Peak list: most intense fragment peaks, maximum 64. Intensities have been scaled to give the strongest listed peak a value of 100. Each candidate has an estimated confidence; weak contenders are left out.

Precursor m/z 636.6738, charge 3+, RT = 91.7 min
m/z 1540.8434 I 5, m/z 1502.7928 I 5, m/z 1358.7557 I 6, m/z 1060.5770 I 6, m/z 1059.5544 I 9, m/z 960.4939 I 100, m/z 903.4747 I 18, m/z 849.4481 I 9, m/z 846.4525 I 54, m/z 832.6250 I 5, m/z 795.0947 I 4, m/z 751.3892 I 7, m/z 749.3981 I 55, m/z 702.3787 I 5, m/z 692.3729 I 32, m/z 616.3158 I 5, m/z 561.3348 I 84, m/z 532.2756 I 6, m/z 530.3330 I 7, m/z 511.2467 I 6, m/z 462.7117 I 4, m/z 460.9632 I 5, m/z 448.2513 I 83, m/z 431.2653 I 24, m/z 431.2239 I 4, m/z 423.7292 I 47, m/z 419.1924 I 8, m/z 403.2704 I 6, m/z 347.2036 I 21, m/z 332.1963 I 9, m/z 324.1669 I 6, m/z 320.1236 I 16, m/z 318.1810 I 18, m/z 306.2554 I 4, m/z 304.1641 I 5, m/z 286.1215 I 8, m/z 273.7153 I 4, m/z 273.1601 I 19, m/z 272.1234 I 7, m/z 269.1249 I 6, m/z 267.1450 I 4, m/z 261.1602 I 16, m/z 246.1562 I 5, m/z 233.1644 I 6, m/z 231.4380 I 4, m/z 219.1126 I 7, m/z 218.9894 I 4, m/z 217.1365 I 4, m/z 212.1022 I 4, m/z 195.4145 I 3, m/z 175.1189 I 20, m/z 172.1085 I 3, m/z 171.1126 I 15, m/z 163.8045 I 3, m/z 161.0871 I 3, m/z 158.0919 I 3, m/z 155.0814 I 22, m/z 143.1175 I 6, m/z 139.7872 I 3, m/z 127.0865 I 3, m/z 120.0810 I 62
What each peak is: {"y1+ +R": 175.1189, "y2+ +A": 246.1562, "y3+ +T": 347.2036, "y4+ +T": 448.2513, "y5+ +I": 561.3348, "y6+ +M": 692.3729, "y7+ +G": 749.3981, "y8+ +P": 846.4525, "y8++": 423.7292, "y9+ +G": 903.4747, "y10+ +G": 960.4939, "y11+ +V": 1059.5544, "b2+ +VA": 171.1126, "b3+ +F": 318.1810, "b4+ +L": 431.2653, "b5+ +V": 530.3330, "b7+ +DG": 702.3787, "b8+ +F": 849.4481, "y1-NH3+": 158.0919, "y4-NH3+": 431.2239, "a2+": 143.1175, "a4+": 403.2704, "internal GP-CO": 127.0865, "internal GP": 155.0814, "internal GGP": 212.1022, "internal AF": 219.1126, "internal FL-CO": 233.1644, "internal FL": 261.1602, "internal GGPG": 269.1249, "internal VDG": 272.1234, "internal PGM": 286.1215, "internal GFV": 304.1641, "internal DGF": 320.1236, "internal AFL": 332.1963, "internal VDGF": 419.1924, "imm(F)": 120.0810}
Shortlist:
* VAFLVDGFVGGPGMITTAR, probability 99%
Mods: none
Mass error: +1.1 ppm
Intensity explained: 86%
Bond coverage: 16 of 18
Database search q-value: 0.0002
Protein match: Ribulose bisphosphate carboxylase (cbbM, H9ZYN0)
Organism: Candidatus Thiodictyon
Order not fixed by the main ion series: V1-A2, D6-G7

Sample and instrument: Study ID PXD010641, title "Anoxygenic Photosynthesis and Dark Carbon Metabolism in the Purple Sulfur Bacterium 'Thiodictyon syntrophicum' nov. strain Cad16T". Source organism: Candidatus Thiodictyon syntrophicum str. Cad16. The proteins had been digested by trypsin. Instrument: Q Exactive (fragmentation by HCD).